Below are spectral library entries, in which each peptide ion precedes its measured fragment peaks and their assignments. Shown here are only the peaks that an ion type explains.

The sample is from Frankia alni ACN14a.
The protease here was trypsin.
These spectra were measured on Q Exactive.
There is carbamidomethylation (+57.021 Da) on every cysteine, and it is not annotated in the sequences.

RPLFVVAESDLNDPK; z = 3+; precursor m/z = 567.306
120.081 12 imm F
129.103 19 y1-H2O
130.086 3 y1-NH3
143.118 7 internal VA-CO
147.113 8 y1
171.112 7 internal VA
173.093 15 internal AE-CO
175.119 17 b3-H2O^2
183.149 25 internal PL-CO
201.088 18 internal AE
201.123 7 internal DL-CO
211.144 12 internal PL
226.155 13 y2-H2O
229.118 2 internal DL
244.166 100 y2
307.195 6 b5^2
316.150 3 internal SDL
341.181 2 y3-H2O
343.161 3 internal DLN
356.727 6 b6^2
359.191 7 y3
367.242 6 b3
392.246 6 b7^2
456.206 3 y4-NH3
473.238 14 y4
486.321 6 a4
514.314 45 b4
585.387 25 a5
613.383 98 b5
662.354 7 b12-H2O^2
662.854 7 b12-NH3^2
684.455 23 a6
701.347 15 y6
712.455 54 b6
783.489 31 b7
788.380 42 y7
899.406 3 y8-H2O
912.533 12 b8
917.422 16 y8
988.458 22 y9
1114.593 3 b10
Probability: 99%

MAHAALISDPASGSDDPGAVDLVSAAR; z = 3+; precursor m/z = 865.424
209.103 3 internal AH
226.118 10 internal PGA
238.117 3 internal PAS-H2O
246.156 5 y2
256.129 6 internal PAS
284.124 3 internal DPA
313.149 3 internal PASG
317.193 5 y3
318.091 3 internal SDD
325.188 5 internal PGAV
340.144 9 b3
347.118 3 internal SGSD
375.114 5 internal GSDD
393.223 3 internal HAAL
404.225 28 y4
411.178 11 b4
440.215 10 internal PGAVD
454.226 3 a5
455.722 5 b9^2
482.218 20 b5
503.294 16 y5
515.207 4 internal PASGSD
528.296 33 y11^2
595.302 36 b6
616.378 23 y6
708.384 34 b7
731.405 43 y7
777.400 4 b8-H2O
795.415 7 b8
830.473 35 y8
833.910 3 y18-H2O^2
834.403 3 y18-NH3^2
842.911 5 y18^2
892.434 10 b9-H2O
901.507 13 y9
910.444 39 b9
958.531 29 y10
1055.585 100 y11
1078.534 12 b11
1165.575 5 b12
1170.617 14 y12
1285.632 9 y13
1372.666 5 y14
1424.638 3 b15
1429.693 10 y15
1539.678 10 b16
Probability: 99%

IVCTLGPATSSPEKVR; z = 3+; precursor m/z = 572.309
133.043 29 imm C(cam)
141.102 25 internal PA-CO
155.081 15 internal GP
158.093 8 y1-NH3
169.097 27 internal PA
173.093 13 internal AT
175.119 43 y1
185.165 100 a2
187.144 11 internal TL-CO
213.160 31 b2
215.139 7 internal TL
226.119 18 internal GPA
234.091 15 internal CT-CO
244.074 20 internal CT-H2O
262.085 26 internal CT
270.145 8 internal PAT
274.189 4 y2
314.692 11 y5^2
357.159 15 internal CTL-H2O
373.192 11 b3
375.169 3 internal CTL
402.286 4 y3
432.192 4 internal CTLG
452.248 10 y8^2
487.768 4 y9^2
527.289 24 y10-H2O^2
536.297 48 y10^2
555.799 11 y11-H2O^2
564.804 67 y11^2
621.346 23 y12^2
628.380 31 y5
671.868 13 y13^2
715.410 22 y6
751.885 33 y14^2
801.426 7 y15^2
802.439 43 y7
903.488 32 y8
974.532 33 y9
1071.580 45 y10
1128.603 54 y11
1241.691 12 y12
Probability: 99%

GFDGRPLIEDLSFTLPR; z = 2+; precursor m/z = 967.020
158.092 3 y1-NH3
173.129 3 internal LS-CO
175.119 12 y1
177.102 3 a2
183.148 3 internal PL-CO
201.123 4 internal LS
205.098 3 b2
211.143 3 internal PL
214.131 4 internal GR
255.145 18 y2-NH3
272.172 14 y2
320.124 3 b3
368.226 2 y3-NH3
385.255 4 y3
486.300 2 y4
505.249 5 a5
516.219 3 b5-NH3
533.247 26 b5
700.891 3 y12^2
701.388 3 y12^2 13C
720.412 4 y6
726.360 2 b7-NH3
770.417 3 y13-NH3^2
798.446 2 y14-H2O^2
807.454 100 y14^2
833.488 40 y7
856.463 5 b8
864.969 3 y15^2
948.520 9 y8
958.012 10 precursor-H2O^2
958.507 13 precursor-NH3^2
985.510 5 b9
1077.562 8 y9
1100.539 30 b10
1190.646 8 y10
1213.612 3 b11
1282.633 3 b12-H2O
1300.656 3 b12
1400.780 34 y12
1548.784 3 b14
1661.838 5 b15
Probability: 90%